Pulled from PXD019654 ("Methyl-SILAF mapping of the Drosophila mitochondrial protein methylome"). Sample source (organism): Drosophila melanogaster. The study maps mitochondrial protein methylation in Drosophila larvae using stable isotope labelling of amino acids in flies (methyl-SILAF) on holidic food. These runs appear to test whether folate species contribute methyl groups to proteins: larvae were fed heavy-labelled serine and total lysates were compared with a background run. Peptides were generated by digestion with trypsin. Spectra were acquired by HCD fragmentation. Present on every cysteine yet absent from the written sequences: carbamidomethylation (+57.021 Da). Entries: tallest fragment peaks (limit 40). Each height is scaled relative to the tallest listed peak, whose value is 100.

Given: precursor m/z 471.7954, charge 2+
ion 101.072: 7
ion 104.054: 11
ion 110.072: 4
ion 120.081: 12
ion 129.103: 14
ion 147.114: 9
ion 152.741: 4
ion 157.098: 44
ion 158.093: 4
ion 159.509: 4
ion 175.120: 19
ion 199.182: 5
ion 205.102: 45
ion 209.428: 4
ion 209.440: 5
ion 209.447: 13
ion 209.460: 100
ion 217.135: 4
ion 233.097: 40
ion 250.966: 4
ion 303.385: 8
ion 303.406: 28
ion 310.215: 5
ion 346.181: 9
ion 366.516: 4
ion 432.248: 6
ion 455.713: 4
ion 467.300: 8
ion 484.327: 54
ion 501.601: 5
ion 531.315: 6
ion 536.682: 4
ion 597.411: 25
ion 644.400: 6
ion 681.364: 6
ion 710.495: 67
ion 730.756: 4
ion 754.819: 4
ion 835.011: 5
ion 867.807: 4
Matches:
- TMLLPLVR [0.99]
Precursor error: +3.2 ppm
Intensity explained: 47%
Backbone bonds with an ion: 4 of 7
Precursor neutral mass: 941.576 Da
Stretches of unproven order: T1-M2, P5-V7
Peak annotations: Imm-M at 104.054 | y1-NH3 at 158.093 | y1 at 175.120 | a2 at 205.102 | b2 at 233.097 | PLV internal at 310.215 | b3 at 346.181 | y4-NH3 at 467.300 | y4 at 484.327 | y5 at 597.411 | y6 at 710.495